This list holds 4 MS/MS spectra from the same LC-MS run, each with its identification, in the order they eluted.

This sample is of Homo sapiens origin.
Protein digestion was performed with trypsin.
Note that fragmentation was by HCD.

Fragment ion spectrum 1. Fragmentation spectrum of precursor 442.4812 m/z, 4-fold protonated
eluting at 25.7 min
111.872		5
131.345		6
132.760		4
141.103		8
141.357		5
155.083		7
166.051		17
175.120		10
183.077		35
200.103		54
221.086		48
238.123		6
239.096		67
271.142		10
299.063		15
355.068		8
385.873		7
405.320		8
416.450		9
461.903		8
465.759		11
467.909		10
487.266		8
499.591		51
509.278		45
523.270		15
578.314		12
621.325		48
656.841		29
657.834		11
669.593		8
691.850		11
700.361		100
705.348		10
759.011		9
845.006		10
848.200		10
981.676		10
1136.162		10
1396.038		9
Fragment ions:
m/z 175.12: y1
m/z 183.08: b2-NH3
m/z 200.10: b2
m/z 271.14: b3
m/z 465.76: y8²⁺
m/z 487.27: y4
m/z 499.59: y14³⁺
m/z 509.28: y9²⁺
m/z 523.27: y15³⁺
m/z 621.33: y11²⁺
m/z 656.84: y12²⁺
m/z 691.85: y13-NH3²⁺
m/z 700.36: y13²⁺
Possible peptides:
1) AQAPSASHSSSLRPSQR (confidence 0.99)

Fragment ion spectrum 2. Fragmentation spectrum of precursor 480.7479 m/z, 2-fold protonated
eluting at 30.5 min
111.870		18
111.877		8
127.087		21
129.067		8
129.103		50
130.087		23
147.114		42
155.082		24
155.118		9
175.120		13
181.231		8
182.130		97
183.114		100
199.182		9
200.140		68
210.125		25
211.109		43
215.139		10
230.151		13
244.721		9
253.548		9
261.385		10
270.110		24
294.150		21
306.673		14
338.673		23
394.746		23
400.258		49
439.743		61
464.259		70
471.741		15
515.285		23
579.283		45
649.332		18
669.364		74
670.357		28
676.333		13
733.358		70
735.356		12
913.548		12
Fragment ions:
m/z 129.10: y1-H2O
m/z 130.09: y1-NH3
m/z 147.11: y1
m/z 200.14: a2
m/z 210.13: b2-H2O
m/z 211.11: b2-NH3
m/z 230.15: y2-CH4SO
m/z 270.11: internal GPD
m/z 294.15: y2
m/z 306.67: y6-CH4SO²⁺
m/z 338.67: y6²⁺
m/z 400.26: y4-CH4SO
m/z 464.26: y4
m/z 471.74: parent-H2O²⁺
m/z 515.29: y5-CH4SO
m/z 579.28: y5
m/z 649.33: b7-H2O
m/z 669.36: y7-CH4SO
m/z 676.33: y6
m/z 733.36: y7
Possible peptides:
1) QVGPDGLM(+15.99)K (confidence 0.99)

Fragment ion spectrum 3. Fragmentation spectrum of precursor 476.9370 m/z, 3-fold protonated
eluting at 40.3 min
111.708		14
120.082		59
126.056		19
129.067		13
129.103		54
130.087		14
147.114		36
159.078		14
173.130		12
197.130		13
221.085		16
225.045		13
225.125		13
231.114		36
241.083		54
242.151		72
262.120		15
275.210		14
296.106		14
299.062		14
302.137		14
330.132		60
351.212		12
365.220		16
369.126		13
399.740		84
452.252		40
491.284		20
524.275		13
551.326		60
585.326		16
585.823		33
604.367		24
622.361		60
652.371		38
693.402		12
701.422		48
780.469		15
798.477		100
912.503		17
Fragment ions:
m/z 120.08: immonium F
m/z 129.07: b2
m/z 129.10: y1-H2O
m/z 130.09: y1-NH3
m/z 147.11: y1
m/z 242.15: b3
m/z 262.12: internal FN
m/z 275.21: y2
m/z 351.21: y6²⁺
m/z 399.74: y7²⁺
m/z 491.28: y4
m/z 524.28: internal PPLSE
m/z 585.33: y10-H2O²⁺
m/z 585.82: y10-NH3²⁺
m/z 604.37: y5
m/z 652.37: internal PPLSEK
m/z 701.42: y6
m/z 780.47: y7-H2O
m/z 798.48: y7
m/z 912.50: y8
Possible peptides:
1) GAIQFNPPLSEKK (confidence 0.99)

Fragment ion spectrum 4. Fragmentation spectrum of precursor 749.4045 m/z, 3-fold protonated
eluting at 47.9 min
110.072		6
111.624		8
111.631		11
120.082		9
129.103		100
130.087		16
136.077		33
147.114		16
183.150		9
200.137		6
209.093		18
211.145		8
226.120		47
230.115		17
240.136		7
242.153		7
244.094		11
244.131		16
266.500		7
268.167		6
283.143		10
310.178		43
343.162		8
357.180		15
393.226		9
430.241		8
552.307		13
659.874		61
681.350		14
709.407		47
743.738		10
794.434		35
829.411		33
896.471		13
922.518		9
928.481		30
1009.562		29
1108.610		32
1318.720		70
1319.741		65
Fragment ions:
m/z 129.10: y1-H2O
m/z 130.09: y1-NH3
m/z 136.08: immonium Y
m/z 147.11: y1
m/z 183.15: internal PL-CO
m/z 211.15: internal PL
m/z 226.12: b2-H2O
m/z 230.12: internal TQ
m/z 242.15: internal QL
m/z 244.09: internal QD
m/z 244.13: b2
m/z 268.17: internal PLG
m/z 310.18: y2
m/z 343.16: internal QDV
m/z 357.18: internal LQD
m/z 552.31: y4
m/z 659.87: y11²⁺
m/z 681.35: y5
m/z 709.41: y12²⁺
m/z 743.74: parent-NH3³⁺
m/z 794.43: y6
m/z 829.41: b7
m/z 922.52: y7
m/z 928.48: b8
m/z 1108.61: y9
m/z 1318.72: y11
Possible peptides:
1) DKTQLQDVPLGEKIEEIYK (confidence 0.99)